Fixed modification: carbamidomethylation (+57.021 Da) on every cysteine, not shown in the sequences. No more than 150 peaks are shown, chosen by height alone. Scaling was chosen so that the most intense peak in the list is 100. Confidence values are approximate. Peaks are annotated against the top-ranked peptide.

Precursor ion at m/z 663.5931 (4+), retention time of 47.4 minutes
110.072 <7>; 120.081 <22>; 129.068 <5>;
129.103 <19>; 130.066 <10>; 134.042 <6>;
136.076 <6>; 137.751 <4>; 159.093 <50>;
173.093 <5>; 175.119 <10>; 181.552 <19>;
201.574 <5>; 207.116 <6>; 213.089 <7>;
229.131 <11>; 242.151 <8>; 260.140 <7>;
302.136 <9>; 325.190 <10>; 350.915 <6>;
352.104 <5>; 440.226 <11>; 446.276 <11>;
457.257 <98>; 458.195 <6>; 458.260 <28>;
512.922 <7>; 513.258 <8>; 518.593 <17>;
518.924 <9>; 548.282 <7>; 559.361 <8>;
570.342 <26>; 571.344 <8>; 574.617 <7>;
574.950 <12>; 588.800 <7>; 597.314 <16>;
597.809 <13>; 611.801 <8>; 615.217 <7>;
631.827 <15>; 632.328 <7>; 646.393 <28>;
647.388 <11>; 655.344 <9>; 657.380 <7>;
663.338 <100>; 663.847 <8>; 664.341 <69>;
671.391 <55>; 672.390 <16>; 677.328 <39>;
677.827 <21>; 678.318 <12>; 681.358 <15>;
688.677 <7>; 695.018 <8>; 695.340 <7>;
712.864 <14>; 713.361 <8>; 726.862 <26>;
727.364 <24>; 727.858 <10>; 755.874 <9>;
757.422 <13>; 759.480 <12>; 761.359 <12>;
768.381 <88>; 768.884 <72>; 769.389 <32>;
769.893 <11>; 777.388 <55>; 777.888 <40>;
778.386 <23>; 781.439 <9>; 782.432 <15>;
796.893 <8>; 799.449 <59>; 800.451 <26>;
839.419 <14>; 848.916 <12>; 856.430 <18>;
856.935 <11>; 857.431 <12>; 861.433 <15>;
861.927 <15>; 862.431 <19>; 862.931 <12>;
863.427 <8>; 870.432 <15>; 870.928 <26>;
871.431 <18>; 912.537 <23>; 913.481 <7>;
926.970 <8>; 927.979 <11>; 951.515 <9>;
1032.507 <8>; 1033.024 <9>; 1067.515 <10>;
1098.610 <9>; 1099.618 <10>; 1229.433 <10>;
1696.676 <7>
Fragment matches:
ion	m/z
y1	175.119
y4	457.257
y4^2	229.131
y5	570.342
y6	671.391
y7	799.449
y8	912.537
y9	1098.610
b7	757.422
b9	951.515
b12^2	597.314
b13^2	677.328
b14^2	726.862
b15^2	777.388
b15^3	518.593
b16^2	870.432
b17^2	926.970
y4-NH3	440.226
y7-H2O	781.439
y7-NH3	782.432
b12-NH3^2	588.800
b15-H2O^2	768.381
internal LQ	242.151
immonium H	110.072
immonium W	159.093
y4 13C	458.260
b15^3 13C	518.924
y5 13C	571.344
y6 13C	672.390
b13^2 13C	677.827
b14^2 13C	727.364
b15-H2O^2 13C	768.884
b15-H2O^2 13C2	769.389
b15-H2O^2 13C3	769.893
b15^2 13C	777.888
b15^2 13C2	778.386
y7 13C	800.451
b16^2 13C	870.928
b16^2 13C2	871.431
y9 13C	1099.618
Call: RAVTTLDGHGGQCVTWLQTLPQGR (prob. 0.99)
Precursor error: +1.3 ppm
Share of listed intensity explained: 56%
Bonds covered: 12 of 23
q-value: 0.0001
Protein: Guanine nucleotide-binding protein subunit beta-like protein 1 (GNB1L, Q9BYB4)
Protein positions: 58-81

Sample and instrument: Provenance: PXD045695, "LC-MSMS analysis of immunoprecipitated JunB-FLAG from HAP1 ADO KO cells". The analysed material came from Homo sapiens. The sample: strain: HAP1; material: cells; genotype: ADO knockout, transfected with JUNB-FLAG plasmid; health: chronic myelogenous leukemia derived cell line; treatment: non-targeting control siRNA; dose: 25 nM siRNA; medium: IMDM; extract: JUNB-FLAG immunoprecipitation (Flag-Trap), Arg-C digest. Instrument: Orbitrap Eclipse; fragmentation: HCD.